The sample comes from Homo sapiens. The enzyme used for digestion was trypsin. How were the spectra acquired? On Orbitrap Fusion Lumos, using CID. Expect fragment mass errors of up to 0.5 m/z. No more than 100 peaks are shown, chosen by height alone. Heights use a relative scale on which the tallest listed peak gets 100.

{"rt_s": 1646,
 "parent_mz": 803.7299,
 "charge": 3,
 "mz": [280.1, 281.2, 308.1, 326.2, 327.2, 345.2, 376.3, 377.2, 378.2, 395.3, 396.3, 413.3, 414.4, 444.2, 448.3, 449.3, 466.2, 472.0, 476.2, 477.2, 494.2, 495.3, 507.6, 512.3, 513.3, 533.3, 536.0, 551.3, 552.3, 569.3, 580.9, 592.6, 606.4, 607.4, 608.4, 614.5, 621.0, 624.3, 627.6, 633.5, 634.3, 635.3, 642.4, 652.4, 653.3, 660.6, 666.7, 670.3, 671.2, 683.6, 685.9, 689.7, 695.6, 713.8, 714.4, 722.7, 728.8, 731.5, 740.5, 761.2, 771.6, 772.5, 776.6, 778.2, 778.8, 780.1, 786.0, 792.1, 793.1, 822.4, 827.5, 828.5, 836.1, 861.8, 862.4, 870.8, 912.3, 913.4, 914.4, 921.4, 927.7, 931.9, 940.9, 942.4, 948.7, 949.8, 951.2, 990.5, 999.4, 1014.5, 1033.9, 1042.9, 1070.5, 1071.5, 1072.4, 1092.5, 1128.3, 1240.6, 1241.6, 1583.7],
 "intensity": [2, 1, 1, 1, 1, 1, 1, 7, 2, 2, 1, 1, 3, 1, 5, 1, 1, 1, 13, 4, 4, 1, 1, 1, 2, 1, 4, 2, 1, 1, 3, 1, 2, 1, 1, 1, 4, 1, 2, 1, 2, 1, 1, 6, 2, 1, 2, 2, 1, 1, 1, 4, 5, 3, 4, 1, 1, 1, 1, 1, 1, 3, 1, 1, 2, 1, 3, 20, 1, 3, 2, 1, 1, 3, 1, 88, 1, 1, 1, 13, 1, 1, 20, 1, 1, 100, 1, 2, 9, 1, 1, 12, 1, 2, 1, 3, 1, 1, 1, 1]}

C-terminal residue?
Lysine, written K.

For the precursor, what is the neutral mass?
That works out to 2408.168 Da: (m/z − 1.00728) × 3.

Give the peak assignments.
827.5 [y(5)], 414.4 [y(5)++], 536.0 [y(8)++], 621.0 [y(10)++], 713.8 [y(12)++], 476.2 [y(12)+++], 822.4 [y(14)++], 870.8 [y(15)++], 580.9 [y(15)+++], 921.4 [y(16)++], 949.8 [y(17)++], 999.4 [y(18)++], 1042.9 [y(19)++], 695.6 [y(19)+++], 1092.5 [y(20)++], 792.1 [b(17)++], 395.3 [b(4)-H2O], 494.2 [b(5)-H2O], 652.4 [b(7)-H2O], 396.3 [b(4)-H2O M+1], 495.3 [b(5)-H2O M+1], 653.3 [b(7)-H2O M+1], 828.5 [y(5) M+1]

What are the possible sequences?
EPVSVGTPSEGEGLGADGQEHK[TMT6plex]
Probability: 99%

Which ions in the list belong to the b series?
b17.